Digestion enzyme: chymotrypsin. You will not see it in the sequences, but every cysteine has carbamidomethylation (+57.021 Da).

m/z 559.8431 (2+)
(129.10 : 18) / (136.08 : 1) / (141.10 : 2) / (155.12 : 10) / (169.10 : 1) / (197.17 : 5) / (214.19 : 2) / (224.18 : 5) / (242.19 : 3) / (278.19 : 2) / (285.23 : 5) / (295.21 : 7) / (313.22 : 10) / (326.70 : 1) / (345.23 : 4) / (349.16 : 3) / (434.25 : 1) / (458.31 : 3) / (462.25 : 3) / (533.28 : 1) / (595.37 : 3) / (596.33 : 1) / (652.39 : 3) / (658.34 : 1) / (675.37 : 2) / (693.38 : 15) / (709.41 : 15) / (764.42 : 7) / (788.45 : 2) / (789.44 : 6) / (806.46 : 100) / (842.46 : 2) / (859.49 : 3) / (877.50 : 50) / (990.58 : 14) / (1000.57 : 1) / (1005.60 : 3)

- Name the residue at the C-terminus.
  L/I, that is, leucine or isoleucine.

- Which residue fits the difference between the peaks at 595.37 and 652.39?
  Spacing 57.02 -> glycine (G), residue mass 57.02.

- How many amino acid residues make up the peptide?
  Residues: 11.

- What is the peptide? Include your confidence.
  KLAPGGHLGRL, high, 99%

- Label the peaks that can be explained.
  {"y8+": 806.46, "y9+": 877.50, "y7+": 709.41, "y10+": 990.58, "b3+": 313.22, "b3-H2O+": 295.21, "y8-NH3+": 789.44, "a3+": 285.23, "b2-H2O+": 224.18, "y3+": 345.23, "y4+": 458.31, "y5+": 595.37, "b2+": 242.19, "y6+": 652.39, "int(PGGH)": 349.16, "int(PGGHL)": 462.25, "a2+": 214.19, "int(AP-CO)": 141.10, "y6++": 326.70, "int(AP)": 169.10}

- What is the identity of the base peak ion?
  Identity of m/z 806.46: y8+ - the last 8 residues (PGGHLGRL), charge 1+.

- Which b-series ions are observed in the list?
  b2 and b3.

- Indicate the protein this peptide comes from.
  Large ribosomal subunit protein uL4 (rpl-4, O02056), residues 238 to 248.